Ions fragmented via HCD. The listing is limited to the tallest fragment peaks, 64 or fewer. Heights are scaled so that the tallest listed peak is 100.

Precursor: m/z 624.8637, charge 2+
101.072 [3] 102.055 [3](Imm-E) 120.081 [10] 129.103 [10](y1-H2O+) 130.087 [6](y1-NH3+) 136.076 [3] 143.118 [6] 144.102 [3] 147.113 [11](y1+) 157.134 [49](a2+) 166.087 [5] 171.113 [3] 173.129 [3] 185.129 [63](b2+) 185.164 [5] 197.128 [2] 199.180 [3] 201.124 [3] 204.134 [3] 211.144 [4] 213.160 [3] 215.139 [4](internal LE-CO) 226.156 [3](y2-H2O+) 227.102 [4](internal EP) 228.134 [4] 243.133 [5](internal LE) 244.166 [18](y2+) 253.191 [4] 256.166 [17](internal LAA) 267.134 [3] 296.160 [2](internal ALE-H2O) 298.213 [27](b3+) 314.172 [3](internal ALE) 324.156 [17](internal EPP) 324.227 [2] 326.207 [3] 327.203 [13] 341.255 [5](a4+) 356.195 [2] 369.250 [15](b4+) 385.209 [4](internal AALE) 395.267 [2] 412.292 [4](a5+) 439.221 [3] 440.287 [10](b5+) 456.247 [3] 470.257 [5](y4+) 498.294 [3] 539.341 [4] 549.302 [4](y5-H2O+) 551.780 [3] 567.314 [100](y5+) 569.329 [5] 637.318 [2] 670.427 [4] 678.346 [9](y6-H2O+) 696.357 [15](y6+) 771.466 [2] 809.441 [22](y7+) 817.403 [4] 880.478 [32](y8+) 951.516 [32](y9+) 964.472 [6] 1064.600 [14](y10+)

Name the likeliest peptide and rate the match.
1. AILAALEPPEPK [very strong]

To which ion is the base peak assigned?
Assignment for m/z 567.314: y5+, i.e. the last 5 residues (PPEPK), charge 1+.

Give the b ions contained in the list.
b2, b3, b4 and b5.

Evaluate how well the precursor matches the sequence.
Computed m/z 624.8635, giving +0.2 ppm error.

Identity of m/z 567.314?
m/z 567.314, ion y5+, the last 5 residues (PPEPK), charge 1+.